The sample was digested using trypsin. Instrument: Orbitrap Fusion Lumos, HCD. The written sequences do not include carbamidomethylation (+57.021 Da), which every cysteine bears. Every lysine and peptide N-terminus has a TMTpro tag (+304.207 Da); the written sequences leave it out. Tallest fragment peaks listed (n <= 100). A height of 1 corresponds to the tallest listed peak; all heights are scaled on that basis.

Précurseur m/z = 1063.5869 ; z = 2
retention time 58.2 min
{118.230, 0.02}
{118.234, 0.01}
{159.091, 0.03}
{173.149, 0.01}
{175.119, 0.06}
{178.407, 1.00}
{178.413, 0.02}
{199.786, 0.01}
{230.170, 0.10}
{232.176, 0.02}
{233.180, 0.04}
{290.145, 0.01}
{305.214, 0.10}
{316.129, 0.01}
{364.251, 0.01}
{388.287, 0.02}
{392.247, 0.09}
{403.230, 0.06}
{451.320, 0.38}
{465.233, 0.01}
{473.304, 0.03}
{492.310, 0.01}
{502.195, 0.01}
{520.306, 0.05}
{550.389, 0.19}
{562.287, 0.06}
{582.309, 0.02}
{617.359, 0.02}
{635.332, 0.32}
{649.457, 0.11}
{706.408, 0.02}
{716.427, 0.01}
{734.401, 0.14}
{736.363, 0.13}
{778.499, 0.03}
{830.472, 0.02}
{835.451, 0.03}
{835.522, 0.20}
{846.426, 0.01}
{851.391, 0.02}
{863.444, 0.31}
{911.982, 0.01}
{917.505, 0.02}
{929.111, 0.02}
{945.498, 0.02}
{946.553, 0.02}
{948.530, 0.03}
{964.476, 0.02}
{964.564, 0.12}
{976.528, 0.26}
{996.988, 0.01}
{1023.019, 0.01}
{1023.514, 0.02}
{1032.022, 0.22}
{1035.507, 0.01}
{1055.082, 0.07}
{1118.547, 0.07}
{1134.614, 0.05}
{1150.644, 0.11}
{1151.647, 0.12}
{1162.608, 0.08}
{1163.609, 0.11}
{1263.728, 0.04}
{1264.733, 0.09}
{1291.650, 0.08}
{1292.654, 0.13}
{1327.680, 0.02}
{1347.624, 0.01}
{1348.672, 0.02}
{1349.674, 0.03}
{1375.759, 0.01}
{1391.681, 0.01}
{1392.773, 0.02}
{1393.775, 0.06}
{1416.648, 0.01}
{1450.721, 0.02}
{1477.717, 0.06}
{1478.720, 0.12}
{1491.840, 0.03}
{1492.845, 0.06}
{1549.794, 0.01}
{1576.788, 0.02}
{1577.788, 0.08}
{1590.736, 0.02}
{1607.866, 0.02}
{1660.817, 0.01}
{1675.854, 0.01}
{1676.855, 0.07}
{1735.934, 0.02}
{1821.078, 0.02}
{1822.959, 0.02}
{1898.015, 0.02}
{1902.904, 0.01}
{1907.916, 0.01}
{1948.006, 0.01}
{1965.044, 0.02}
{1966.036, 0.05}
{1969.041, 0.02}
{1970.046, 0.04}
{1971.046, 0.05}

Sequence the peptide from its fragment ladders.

A precursor at m/z 1063.5869 with charge 2+ means a neutral mass of 2125.159 Da.

y-ion series, C-terminus onward, starting at 19.018 (water plus a proton):
y1 451.320: +432.302 = K(+304.21)
y2 550.389: +99.069 = V
y3 649.457: +99.068 = V
y4 778.499: +129.042 = E
y5 835.522: +57.023 = G
y6 964.564: +129.042 = E
y7 1150.644: +186.080 = W
y8 1263.728: +113.084 = L/I
y9 1392.773: +129.045 = E
y10 1491.840: +99.067 = V
From the last y ion up to MH+: 634.33 = a gap (residues unknown)

The b series is read from the N-terminus and starts from a proton (1.007):
b1 392.247: +391.240 = S with the terminal +304.21
b2 520.306: +128.059 = Q
b3 635.332: +115.026 = D
b4 734.401: +99.069 = V
b5 863.444: +129.043 = E
b6 976.528: +113.084 = L/I
b7 1162.608: +186.080 = W
b8 1291.650: +129.042 = E
b9 1348.672: +57.022 = G
b10 1477.717: +129.045 = E
b11 1576.788: +99.071 = V
b12 1675.854: +99.066 = V
(MH+ - H2O) less the final b ion: 432.30 = K(+304.21)

Matched peptide: SQDVELWEGEVVK. Calculated mass: 2125.155 Da. Telling L from I takes more than these masses.

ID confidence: 0.99
Matched peaks: imm(W) at 159.091, cleaved tag at 305.214, internal-WE at 316.129, a1 at 364.251, b1 at 392.247, y1 at 451.320, a2 at 492.310, internal-WEGE at 502.195, b2 at 520.306, y2 at 550.389, b3 at 635.332, y3 at 649.457, a4 at 706.408, b4 at 734.401, y4 at 778.499, a5 at 835.451, y5 at 835.522, b5 at 863.444, y6-H2O at 946.553, a6 at 948.530, y6 at 964.564, b6 at 976.528, p-NH3²⁺ at 1055.082, a7 at 1134.614, y7 at 1150.644, y7+i at 1151.647, b7 at 1162.608, b7+i at 1163.609, y8 at 1263.728, b8 at 1291.650, b8+i at 1292.654, b9 at 1348.672, b9+i at 1349.674, y9 at 1392.773, b10 at 1477.717, y10 at 1491.840, b11 at 1576.788, b12 at 1675.854